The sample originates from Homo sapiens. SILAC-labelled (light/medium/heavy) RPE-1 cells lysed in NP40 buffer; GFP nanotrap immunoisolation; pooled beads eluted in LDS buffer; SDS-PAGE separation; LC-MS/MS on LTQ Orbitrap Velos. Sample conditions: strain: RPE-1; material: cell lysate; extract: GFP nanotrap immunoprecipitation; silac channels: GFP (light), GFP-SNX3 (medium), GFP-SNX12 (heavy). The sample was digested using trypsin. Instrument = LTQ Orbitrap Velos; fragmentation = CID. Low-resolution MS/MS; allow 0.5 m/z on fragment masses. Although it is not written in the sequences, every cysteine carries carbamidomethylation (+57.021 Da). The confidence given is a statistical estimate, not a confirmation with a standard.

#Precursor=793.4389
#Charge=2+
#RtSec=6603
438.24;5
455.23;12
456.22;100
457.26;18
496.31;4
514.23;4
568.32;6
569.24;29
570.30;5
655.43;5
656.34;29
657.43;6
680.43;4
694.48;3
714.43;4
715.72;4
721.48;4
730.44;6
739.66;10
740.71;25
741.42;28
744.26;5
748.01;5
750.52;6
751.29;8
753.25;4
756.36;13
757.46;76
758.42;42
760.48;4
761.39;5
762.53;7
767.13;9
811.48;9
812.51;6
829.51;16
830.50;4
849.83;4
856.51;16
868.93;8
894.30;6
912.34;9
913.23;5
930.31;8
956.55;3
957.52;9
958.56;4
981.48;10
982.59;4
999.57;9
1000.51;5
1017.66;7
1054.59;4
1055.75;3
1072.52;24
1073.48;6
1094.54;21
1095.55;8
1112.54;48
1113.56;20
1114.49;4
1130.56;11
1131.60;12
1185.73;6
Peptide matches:
  SSLLLDTVTSIPSSR[Label:13C(6)15N(4)], probability 99%
Mods: a heavy SILAC label on R15
Precursor mass error: +2.2 ppm
Matched intensity: 66%
Cleavages seen: 8 of 14
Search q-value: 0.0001
Protein: Microtubule-associated protein 1A (MAP1A, P78559)
Neutral mass: 1584.863 Da
Stretches of unproven order: S1-L4, P12-R15
Peak annotations:
y4-H2O: 438.24
y4: 456.22
y4 M+1: 457.26
b5-H2O: 496.31
b5: 514.23
y5: 569.24
y5 M+1: 570.30
y6: 656.34
y6 M+1: 657.43
b7: 730.44
y7: 757.46
y7 M+1: 758.42
b8-H2O: 811.48
b8-H2O M+1: 812.51
b8: 829.51
b8 M+1: 830.50
y8: 856.51
y9: 957.52
y9 M+1: 958.56
b10-H2O: 999.57
b10-H2O M+1: 1000.51
b10: 1017.66
y10-H2O: 1054.59
y10-H2O M+1: 1055.75
y10: 1072.52
y10 M+1: 1073.48
b11-H2O: 1112.54
b11-H2O M+1: 1113.56
b11: 1130.56
y11: 1185.73